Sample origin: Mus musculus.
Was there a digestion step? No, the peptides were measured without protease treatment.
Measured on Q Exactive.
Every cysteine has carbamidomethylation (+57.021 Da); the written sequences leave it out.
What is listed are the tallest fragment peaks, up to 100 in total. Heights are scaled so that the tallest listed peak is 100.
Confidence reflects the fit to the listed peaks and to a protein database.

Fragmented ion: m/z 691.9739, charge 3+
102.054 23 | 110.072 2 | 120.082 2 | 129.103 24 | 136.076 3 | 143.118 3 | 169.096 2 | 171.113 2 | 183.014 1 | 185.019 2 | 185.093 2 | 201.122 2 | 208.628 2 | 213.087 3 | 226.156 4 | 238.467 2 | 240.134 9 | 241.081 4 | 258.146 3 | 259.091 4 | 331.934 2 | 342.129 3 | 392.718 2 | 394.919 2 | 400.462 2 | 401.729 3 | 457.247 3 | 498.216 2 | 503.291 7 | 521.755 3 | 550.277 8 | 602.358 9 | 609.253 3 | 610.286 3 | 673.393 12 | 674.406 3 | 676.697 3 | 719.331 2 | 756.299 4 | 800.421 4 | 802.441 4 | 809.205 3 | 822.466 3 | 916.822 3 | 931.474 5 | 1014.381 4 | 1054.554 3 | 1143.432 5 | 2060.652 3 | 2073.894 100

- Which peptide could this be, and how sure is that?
  1) (-17.03)-QEEKEEEEEEEAVAREK: 99%

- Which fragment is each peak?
  - Imm-E, 102.054
- y1-18, 129.103
- a2, 213.087
- b2, 241.081
- y2-18, 258.146
- a3, 342.129
- y7-18(2+), 392.718
- y7(2+), 401.729
- b4, 498.216
- y4, 503.291
- y9-18(2+), 521.755
- y5, 602.358
- b5-18, 609.253
- y6, 673.393
- b6, 756.299
- y7, 802.441
- y8, 931.474
- b8, 1014.381
- b9, 1143.432
- parent, 2073.894